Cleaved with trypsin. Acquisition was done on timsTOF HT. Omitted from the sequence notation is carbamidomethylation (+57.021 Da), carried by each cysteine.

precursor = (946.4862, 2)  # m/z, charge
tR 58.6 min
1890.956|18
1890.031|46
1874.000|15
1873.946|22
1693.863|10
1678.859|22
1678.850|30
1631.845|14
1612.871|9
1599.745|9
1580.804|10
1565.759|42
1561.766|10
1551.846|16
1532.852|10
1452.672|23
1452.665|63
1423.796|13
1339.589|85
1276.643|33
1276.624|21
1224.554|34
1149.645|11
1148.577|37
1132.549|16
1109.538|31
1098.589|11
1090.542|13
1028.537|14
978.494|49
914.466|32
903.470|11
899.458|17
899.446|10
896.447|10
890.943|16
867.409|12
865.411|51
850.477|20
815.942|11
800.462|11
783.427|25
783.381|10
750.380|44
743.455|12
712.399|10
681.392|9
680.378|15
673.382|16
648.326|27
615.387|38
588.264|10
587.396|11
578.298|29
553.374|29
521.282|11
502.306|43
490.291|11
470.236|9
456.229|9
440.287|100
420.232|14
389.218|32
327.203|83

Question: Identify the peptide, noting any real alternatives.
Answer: NVILIDDMIDTAGTLCK
Match confidence: very strong, 99%

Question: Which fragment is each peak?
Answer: 420.23 -> y3 | 578.30 -> y5 | 750.38 -> y7 | 865.41 -> y8 | 978.49 -> y9 | 1109.54 -> y10 | 1224.55 -> y11 | 1339.59 -> y12 | 1452.67 -> y13 | 1565.76 -> y14 | 783.38 -> y14++ | 1678.85 -> y15 | 327.20 -> b3 | 440.29 -> b4 | 553.37 -> b5 | 783.43 -> b7 | 914.47 -> b8
Apparently also in the isolation window: FIQLIQGSTGNEITIEK (2+), giving 389.22 -> b3 | 490.29 -> y4 | 502.31 -> b4 | 615.39 -> b5 | 800.46 -> b7 | 1148.58 -> y11 | 1276.64 -> y12